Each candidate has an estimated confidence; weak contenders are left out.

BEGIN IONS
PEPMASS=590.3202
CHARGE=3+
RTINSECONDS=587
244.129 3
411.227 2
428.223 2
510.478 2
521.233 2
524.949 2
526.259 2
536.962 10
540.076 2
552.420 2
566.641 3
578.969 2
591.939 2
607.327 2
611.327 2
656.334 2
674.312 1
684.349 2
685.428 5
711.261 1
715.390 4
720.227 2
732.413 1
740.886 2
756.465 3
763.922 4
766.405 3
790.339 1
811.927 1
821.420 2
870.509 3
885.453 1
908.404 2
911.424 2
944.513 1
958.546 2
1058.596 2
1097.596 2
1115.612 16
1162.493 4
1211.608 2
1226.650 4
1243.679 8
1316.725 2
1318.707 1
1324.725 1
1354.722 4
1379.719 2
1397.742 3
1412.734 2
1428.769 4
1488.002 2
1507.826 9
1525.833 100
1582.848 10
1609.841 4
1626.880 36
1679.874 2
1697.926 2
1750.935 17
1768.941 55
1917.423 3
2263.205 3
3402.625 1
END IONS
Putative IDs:
1. AATPGQKGTSNATRIPAK [99%]
Chemical formula: C74H129N25O25; Share of listed intensity explained: 69%; Backbone bonds with an ion: 11 of 17; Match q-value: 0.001; Observed mass: 1767.939 Da; Order not fixed by the main ion series: G5-Q6, T9-S10, T13-A17
Peak annotations: {"b3": 244.129, "PGQK internal": 411.227, "b6": 526.259, "y17 3+": 566.641, "y6": 685.428, "y7": 756.465, "b17 2+": 811.927, "y8": 870.509, "y10": 1058.596, "y11-H2O": 1097.596, "y11": 1115.612, "y12-NH3": 1226.650, "y12": 1243.679, "y13-NH3": 1354.722, "y14": 1428.769, "y15-H2O": 1507.826, "y15": 1525.833, "y16-NH3": 1609.841, "y16": 1626.880, "y17-H2O": 1679.874, "y17": 1697.926, "precursor": 1768.941}

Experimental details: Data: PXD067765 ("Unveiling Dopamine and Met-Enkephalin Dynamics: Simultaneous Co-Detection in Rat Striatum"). The origin of the sample is Rattus norvegicus. Fast-scan cyclic voltammetry at carbon microelectrodes was used to co-detect dopamine and met-enkephalin release in rat striatal slices under electrical stimulation of varying parameters. Peptides released from slices were captured on C18 microbeads and analysed by mass spectrometry to validate the enkephalin signals. Released neuropeptides captured on C18 microbeads placed on striatal slices, eluted and analysed by nanoLC-nanoESI-TIMS-MS/MS on a Bruker timsTOF Pro 2. Sample details: material: striatal slice releasate; extract: C18 microbead capture. No protease was added before measurement. Instrument of acquisition: timsTOF Pro 2.